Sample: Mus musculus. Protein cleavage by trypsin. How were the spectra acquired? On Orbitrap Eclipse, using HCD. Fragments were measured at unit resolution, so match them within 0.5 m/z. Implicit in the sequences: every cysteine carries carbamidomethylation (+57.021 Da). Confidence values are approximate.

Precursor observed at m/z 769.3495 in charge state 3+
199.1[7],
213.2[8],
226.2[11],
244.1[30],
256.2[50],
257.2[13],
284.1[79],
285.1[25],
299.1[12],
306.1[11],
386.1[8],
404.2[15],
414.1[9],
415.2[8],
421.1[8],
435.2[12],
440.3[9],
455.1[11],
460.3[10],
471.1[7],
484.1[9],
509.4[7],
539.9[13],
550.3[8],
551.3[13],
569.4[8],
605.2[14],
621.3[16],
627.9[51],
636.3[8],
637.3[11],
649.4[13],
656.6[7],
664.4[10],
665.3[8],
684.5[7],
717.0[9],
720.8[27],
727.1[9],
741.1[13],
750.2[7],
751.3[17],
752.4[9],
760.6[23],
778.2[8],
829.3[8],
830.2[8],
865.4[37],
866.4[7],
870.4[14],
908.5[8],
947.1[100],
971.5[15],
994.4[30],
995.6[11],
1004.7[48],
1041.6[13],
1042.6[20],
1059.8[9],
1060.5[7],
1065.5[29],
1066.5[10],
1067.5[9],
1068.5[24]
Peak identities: 256.2 = b5^2, 299.1 = b3, 306.1 = y2, 414.1 = b4, 435.2 = y3, 539.9 = b10^2, 550.3 = y4, 621.3 = b11^2, 649.4 = y5, 778.2 = y6, 829.3 = b15^2, 865.4 = y7, 866.4 = y7 M+1, 947.1 = y16^2, 994.4 = y8, 995.6 = y8 M+1, 1004.7 = y17^2, 1065.5 = y9, 1068.5 = y18^2
Candidate: AVQDPARDPQYAESEVDEMR [high, 99%]
Modifications: none
Formula: C95H148N28O37S
Calculated mass: 2305.0281 Da
Mass error: -0.6 ppm
Intensity explained: 41%
Protein: Cytoplasmic dynein 2 light intermediate chain 1 (Dync2li1, Q8K0T2)
Species: Mus musculus
Precursor neutral mass: 2305.027 Da
Residues whose order the peaks leave open: A1-V2, A6-Q10, M19-R20